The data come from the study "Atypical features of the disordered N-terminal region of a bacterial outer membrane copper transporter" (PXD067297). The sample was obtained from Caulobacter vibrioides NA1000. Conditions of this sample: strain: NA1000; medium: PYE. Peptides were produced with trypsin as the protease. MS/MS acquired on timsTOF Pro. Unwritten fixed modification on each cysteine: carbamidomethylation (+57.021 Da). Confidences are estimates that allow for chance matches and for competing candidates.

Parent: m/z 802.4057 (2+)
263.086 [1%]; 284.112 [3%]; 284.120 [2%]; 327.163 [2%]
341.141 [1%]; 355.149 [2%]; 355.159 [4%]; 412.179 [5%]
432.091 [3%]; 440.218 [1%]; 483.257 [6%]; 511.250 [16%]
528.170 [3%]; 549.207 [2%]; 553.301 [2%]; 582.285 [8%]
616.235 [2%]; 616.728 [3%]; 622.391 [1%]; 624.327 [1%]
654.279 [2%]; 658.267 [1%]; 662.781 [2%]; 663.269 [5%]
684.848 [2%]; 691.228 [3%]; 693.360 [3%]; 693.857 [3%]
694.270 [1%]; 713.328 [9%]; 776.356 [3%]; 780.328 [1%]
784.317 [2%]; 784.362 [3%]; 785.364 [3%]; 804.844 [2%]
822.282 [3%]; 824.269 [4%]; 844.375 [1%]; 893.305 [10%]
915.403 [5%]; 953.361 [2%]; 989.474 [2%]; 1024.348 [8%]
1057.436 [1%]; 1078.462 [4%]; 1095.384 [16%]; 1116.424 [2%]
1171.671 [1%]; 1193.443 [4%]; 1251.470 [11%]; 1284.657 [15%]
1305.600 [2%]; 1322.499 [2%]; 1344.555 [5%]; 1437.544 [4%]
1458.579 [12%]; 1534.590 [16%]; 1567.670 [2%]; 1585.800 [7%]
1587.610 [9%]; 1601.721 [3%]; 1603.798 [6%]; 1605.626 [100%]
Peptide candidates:
  AFTPVVNVIGDHATY (fair)
Measured neutral mass: 1602.797 Da
What each peak is:
- y12, 1284.66
- y6, 663.27
- y7, 776.36
- y13 2+ iso1, 693.86
- y13 2+, 693.36
- y13-NH3 2+, 684.85
- y9, 989.47